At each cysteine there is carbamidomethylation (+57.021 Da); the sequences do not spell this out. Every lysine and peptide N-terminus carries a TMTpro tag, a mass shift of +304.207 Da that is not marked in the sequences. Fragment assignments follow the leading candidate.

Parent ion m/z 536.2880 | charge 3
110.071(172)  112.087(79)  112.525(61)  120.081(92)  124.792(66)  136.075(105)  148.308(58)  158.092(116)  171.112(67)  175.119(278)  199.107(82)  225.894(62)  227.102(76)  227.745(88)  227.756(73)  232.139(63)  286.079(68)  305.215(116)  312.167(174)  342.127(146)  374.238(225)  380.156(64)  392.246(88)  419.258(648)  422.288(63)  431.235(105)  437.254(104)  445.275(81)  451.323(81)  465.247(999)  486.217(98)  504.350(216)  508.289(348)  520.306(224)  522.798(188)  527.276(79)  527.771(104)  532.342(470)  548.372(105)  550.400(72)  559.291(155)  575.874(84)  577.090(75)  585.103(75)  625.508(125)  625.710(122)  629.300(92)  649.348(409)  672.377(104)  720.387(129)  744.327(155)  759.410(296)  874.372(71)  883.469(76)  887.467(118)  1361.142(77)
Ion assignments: imm R-NH3 112.087, y1-NH3+ 158.092, y1+ 175.119, intact tag 305.215, b1+ 392.246, y3+ 431.235, b2+ 520.306, y4+ 559.291, b3+ 649.348, y5+ 672.377, b4+ 720.387, y6+ 759.410, y7+ 887.467
Interpretation: SQEAQSLQQQR
ID confidence: almost certain, 99%
Modifications: only the fixed ones; Molecular formula: C59[13C]7H112N20[15N]2O24; Intensity explained: 26%; Backbone bonds with an ion: 9 of 10; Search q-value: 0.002; Taxon: Homo sapiens; Measured neutral mass: 1605.842 Da; Order not fixed by the main ion series: none

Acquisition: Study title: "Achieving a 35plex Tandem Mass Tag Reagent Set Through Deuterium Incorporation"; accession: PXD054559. Sampled organism(s): Homo sapiens. Sample conditions: material: cells. Proteolysis was carried out with trypsin. Precursor fragmentation: HCD.